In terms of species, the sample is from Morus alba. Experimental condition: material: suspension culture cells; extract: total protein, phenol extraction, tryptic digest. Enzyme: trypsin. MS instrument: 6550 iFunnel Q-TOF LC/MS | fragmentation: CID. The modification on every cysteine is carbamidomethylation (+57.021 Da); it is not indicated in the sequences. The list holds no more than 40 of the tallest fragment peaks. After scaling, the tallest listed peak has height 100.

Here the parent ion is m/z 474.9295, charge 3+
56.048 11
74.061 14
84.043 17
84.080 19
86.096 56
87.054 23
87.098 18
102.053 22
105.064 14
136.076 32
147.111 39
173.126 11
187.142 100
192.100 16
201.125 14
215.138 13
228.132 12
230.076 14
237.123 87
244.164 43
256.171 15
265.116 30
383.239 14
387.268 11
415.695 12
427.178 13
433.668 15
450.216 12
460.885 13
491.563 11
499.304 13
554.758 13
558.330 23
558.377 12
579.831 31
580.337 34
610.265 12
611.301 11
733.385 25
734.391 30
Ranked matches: unidentified